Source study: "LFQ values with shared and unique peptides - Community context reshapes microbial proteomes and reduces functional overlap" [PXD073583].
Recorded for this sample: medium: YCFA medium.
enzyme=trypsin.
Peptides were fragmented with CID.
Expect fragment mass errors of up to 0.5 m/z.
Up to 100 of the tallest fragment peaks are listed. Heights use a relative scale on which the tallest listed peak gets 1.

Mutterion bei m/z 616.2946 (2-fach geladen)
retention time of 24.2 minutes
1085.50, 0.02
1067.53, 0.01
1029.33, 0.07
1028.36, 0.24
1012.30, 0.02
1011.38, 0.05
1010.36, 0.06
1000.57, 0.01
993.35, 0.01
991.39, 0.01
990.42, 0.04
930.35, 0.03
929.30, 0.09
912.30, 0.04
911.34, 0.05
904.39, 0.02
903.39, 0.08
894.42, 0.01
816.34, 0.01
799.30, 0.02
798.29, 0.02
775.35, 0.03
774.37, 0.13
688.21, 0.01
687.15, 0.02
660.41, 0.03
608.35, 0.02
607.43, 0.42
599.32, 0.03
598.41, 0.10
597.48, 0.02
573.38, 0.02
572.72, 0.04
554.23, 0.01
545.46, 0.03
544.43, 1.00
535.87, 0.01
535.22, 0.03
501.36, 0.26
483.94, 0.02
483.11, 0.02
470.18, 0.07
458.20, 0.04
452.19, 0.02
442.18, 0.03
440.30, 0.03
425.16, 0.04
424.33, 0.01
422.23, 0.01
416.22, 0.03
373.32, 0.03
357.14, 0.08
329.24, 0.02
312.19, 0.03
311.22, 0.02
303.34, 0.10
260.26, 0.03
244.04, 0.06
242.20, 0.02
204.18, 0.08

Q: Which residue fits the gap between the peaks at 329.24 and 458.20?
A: Peak-to-peak difference 128.96; matches glutamate (E), residue mass 129.04.

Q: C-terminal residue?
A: K = lysine.

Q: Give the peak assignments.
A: 204.18 -> y2; 303.34 -> y3; 416.22 -> y4; 660.41 -> y6; 774.37 -> y7; 903.39 -> y8; 990.42 -> y9; 544.43 -> y10(2+); 572.72 -> y11(2+); 329.24 -> b4; 458.20 -> b5; 929.30 -> b9; 1028.36 -> b10; 311.22 -> b4-H2O; 440.30 -> b5-H2O; 799.30 -> b8-NH3; 911.34 -> b9-H2O; 1010.36 -> b10-H2O; 607.43 -> precursor-H2O(2+); 775.35 -> y7 isotope; 904.39 -> y8 isotope; 930.35 -> b9 isotope; 991.39 -> y9 isotope; 1029.33 -> b10 isotope

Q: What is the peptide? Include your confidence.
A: SGPSENDEIVGK
Reliability: high, 99%
Lower-ranked matches: n/a

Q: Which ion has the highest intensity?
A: What appears at m/z 544.43 is y10(2+), namely the last 10 residues (PSENDEIVGK), charge 2+.

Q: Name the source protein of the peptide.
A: Cell wall-associated hydrolase, NlpC family (SAMN02745229_03525, A0A1M6DH98, Butyrivibrio fibrisolvens), residues 140 to 151.